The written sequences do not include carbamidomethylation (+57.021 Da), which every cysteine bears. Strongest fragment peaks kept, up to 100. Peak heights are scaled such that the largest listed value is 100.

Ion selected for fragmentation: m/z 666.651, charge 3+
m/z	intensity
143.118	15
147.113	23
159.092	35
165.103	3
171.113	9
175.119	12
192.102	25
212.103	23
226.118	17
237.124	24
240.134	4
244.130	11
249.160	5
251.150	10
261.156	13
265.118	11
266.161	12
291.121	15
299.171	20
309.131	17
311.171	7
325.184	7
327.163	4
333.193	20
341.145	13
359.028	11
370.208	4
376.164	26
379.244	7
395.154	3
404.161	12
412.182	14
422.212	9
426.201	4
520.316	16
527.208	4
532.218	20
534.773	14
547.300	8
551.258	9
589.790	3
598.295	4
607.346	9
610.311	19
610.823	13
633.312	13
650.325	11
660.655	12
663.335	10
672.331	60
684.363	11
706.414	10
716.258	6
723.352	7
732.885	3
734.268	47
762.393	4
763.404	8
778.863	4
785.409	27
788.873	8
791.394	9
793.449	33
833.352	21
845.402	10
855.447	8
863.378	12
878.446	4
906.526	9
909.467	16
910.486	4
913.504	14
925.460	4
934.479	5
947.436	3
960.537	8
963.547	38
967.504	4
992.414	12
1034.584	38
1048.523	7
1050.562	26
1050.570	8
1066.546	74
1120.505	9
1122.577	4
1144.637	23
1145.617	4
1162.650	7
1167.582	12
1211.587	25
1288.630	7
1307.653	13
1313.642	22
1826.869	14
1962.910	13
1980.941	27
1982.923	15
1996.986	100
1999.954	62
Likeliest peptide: GNHIEVLDKEDDNWWK
Estimated probability: 0.99
Runners-up: nothing close
PTMs: none; Molecular formula: C89H128N24O29; Calculated monoisotopic mass: 1996.9279 Da; Share of listed intensity explained: 16%; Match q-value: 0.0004; Protein's organism: Nematostella vectensis; Stretches of unproven order: G1-N2, N13-W14
Annotation:
147.113,y_1+
159.092,immonium W
291.121,b_3-H2O+
309.131,b_3+
333.193,y_2+
422.212,b_4+
551.258,b_5+
633.312,y_4+
650.325,b_6+
660.655,prec-H2O+++
763.404,b_7+
788.873,y_12++
845.402,y_13++
863.378,y_6+
878.446,b_8+
992.414,y_7+
1120.505,y_8+
1826.869,y_14+

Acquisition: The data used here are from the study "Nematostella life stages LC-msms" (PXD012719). The sample was taken from Nematostella vectensis. The peptides come from proteins digested with trypsin. Instrument used: Q Exactive. These are deconvoluted peaks, so an ion of higher charge, the precursor included, can appear at its 1+ m/z.